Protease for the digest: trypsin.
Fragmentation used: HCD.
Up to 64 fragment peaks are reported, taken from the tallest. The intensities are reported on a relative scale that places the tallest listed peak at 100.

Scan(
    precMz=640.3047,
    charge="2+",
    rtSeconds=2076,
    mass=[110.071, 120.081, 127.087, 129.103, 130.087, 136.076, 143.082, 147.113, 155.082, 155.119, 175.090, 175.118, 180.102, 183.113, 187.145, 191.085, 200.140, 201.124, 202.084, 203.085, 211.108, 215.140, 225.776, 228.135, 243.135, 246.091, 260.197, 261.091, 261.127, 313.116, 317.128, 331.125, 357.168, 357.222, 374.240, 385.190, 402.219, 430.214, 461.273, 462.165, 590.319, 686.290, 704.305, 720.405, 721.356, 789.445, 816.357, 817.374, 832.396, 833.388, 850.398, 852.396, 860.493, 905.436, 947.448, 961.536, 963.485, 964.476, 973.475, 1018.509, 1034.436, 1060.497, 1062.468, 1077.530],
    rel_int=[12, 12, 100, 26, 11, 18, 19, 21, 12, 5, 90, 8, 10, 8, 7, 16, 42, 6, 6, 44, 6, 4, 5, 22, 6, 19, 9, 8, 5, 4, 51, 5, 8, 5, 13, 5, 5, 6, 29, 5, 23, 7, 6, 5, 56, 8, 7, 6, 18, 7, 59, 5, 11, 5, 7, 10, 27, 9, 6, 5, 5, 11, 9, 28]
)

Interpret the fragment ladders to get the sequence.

Precursor (2+) at m/z 640.3047: neutral mass 1278.595 Da.

For the y series, read from the C-terminus and start from water plus a proton (19.018):
y1 147.113: +128.095 = K
y2 260.197: +113.084 = L/I
y3 374.240: +114.043 = N
y4 461.273: +87.033 = S
y5 590.319: +129.046 = E
y6 721.356: +131.037 = M
y7 850.398: +129.042 = E
y8 963.485: +113.087 = L/I
y9 1077.530: +114.045 = N
Delta (MH+ - last y): 202.07 = a gap that may be A + M, or C + V, or D + S (this step gives no order)

Start at 1.007 (a proton) and follow the b series from the N-terminus:
b2 203.085: +202.078 = a gap that may be A + M, or C + V, or D + S, or T + T (this step gives no order)
b3 317.128: +114.043 = N
b4 430.214: +113.086 = L/I

What the steps support is [202.078 Da]NLEMESNLK; they leave the rest open. L = Leu or Ile.

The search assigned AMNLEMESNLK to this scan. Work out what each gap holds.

AM accounts for the 202.078 gap (calc. 202.078).
Peptide mass: 1278.595 Da (calculated).

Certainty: 99%
Peak labels: 129.10: y1-H2O, 130.09: y1-NH3, 147.11: y1, 175.09: a2, 200.14: internal-NL-CO, 202.08: internal-SN, 203.09: b2, 215.14: internal-LE-CO, 228.14: internal-NL, 243.14: internal-LE, 246.09: internal-MN, 260.20: y2, 261.09: internal-EM, 313.12: internal-ESN-H2O, 317.13: b3, 331.13: internal-ESN, 374.24: y3, 402.22: a4, 430.21: b4, 461.27: y4, 462.17: internal-MESN, 590.32: y5, 721.36: y6, 832.40: y7-H2O, 850.40: y7, 963.49: y8, 1060.50: y9-NH3, 1077.53: y9